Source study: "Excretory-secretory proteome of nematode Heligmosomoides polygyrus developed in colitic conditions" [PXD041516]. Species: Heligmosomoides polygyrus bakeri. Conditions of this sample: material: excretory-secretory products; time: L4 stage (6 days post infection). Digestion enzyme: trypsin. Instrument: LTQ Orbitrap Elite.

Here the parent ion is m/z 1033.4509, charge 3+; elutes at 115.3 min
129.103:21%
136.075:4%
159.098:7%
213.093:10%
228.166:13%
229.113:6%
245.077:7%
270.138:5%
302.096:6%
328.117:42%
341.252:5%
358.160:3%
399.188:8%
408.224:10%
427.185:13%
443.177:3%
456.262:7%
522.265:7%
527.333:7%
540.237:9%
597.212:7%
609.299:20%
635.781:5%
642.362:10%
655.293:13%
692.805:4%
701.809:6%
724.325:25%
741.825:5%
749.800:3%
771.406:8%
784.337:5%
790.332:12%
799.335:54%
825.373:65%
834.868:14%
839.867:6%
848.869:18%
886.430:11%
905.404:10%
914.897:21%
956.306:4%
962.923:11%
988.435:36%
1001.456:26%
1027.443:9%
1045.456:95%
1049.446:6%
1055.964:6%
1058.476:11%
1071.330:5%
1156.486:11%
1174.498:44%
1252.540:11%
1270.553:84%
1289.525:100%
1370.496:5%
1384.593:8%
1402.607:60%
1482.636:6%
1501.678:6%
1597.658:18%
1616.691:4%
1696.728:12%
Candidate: VKLWDEDDGPDPDDVLDEGYTDSNGGFK
ID confidence: 0.99
Other possibilities: none
Mods: none | Chemical formula: C134H192N32O53 | Cleavages seen: 20 of 27 | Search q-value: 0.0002 | Stretches of unproven order: V1-L3, P10-D11, P12-D13, G25-K28
Annotation:
* 408.224 = y4
* 522.265 = y5
* 609.299 = y6
* 724.325 = y7
* 825.373 = y8
* 988.435 = y9
* 1045.456 = y10
* 1174.498 = y11
* 1289.525 = y12
* 1402.607 = y13
* 701.809 = y13^2
* 1501.678 = y14
* 1616.691 = y15
* 914.897 = y17^2
* 1049.446 = y20^2
* 341.252 = b3
* 527.333 = b4
* 642.362 = b5
* 771.406 = b6
* 886.430 = b7
* 1001.456 = b8
* 1058.476 = b9
* 1270.553 = b11
* 635.781 = b11^2
* 1482.636 = b13
* 741.825 = b13^2
* 1597.658 = b14
* 799.335 = b14^2
* 1696.728 = b15
* 848.869 = b15^2
* 905.404 = b16^2
* 962.923 = b17^2
* 1027.443 = b18^2
* 1055.964 = b19^2
* 129.103 = y1-18
* 1156.486 = y11-18
* 1384.593 = y13-18
* 692.805 = y13-18^2
* 1252.540 = b11-18
* 790.332 = b14-18^2
* 839.867 = b15-18^2
* 245.077 = internal DE
* 302.096 = internal DEG
* 358.160 = internal LDE
* 655.293 = internal PDDVLD
* 136.075 = imm. Y